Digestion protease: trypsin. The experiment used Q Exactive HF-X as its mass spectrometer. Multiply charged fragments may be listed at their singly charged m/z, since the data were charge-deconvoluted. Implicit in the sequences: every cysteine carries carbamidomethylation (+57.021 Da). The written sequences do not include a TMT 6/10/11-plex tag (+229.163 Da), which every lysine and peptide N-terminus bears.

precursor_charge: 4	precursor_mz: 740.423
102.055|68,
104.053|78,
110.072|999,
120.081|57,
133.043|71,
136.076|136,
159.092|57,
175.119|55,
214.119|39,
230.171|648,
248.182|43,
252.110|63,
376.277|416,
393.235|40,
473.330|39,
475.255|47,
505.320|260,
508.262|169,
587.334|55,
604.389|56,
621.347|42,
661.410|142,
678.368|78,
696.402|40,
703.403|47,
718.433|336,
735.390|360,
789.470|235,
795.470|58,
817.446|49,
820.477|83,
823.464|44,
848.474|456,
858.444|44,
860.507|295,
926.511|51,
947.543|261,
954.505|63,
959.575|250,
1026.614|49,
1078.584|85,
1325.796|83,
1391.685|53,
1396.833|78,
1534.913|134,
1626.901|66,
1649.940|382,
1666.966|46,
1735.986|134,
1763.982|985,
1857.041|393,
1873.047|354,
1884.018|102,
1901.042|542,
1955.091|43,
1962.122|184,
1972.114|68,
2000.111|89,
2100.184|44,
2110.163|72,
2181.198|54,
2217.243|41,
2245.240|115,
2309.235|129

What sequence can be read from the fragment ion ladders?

The neutral mass calculated from the precursor m/z 740.423 and charge 4+ is 2957.663 Da.

y fragments, read from the C-terminus, starting with one water and one proton (19.018):
y1 376.277: +357.259 = K(+229.16)
y2 505.320: +129.043 = E
y3 604.389: +99.069 = V
y4 661.410: +57.021 = G
y5 718.433: +57.023 = G
y6 789.470: +71.037 = A
y7 860.507: +71.037 = A
y8 959.575: +99.068 = V
From: last y ion; to: whole peptide (MH+); difference: 1999.10 = a stretch that the mass alone does not identify

Take a proton (1.007) as the start and read the b series from the N-terminus:
b1 393.235: +392.228 = Y with the terminal +229.16
b2 508.262: +115.027 = D
b3 621.347: +113.085 = L/I
b4 678.368: +57.021 = G
b5 735.390: +57.022 = G
b6 848.474: +113.084 = L/I
b7 947.543: +99.069 = V
b8 1078.584: +131.041 = M
b10 1534.913: +456.329 = a gap, perhaps K(+229.16) + V
b11 1649.940: +115.027 = D
b12 1763.982: +114.042 = N
b13 1901.042: +137.060 = H
b14 2000.111: +99.069 = V

Putting the steps together: YDLGGLVM<456.329>DNHVVAAGGVEK. This is not a full sequence. I and L are not distinguished.

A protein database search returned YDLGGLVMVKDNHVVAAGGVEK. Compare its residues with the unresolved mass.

Gap 456.329 -> VK(+229.16) (456.326)
The whole peptide comes to 2957.662 Da, against 2957.663 measured.

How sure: 99%
Peaks accounted for: immonium E 102.055, immonium M 104.053, immonium H 110.072, immonium Y 136.076, int GGV 214.119, whole tag 230.171, int NH 252.110, y1 376.277, b1 393.235, y2 505.320, b2 508.262, int KDN 587.334, y3 604.389, b3 621.347, y4 661.410, b4 678.368, int MVKD 703.403, y5 718.433, b5 735.390, y6 789.470, a6 820.477, b6 848.474, y7 860.507, b7 947.543, y8 959.575, b8 1078.584, b10 1534.913, b11 1649.940, a12 1735.986, b12 1763.982, a13 1873.047, b13-17 1884.018, b13 1901.042, a14 1972.114, b14 2000.111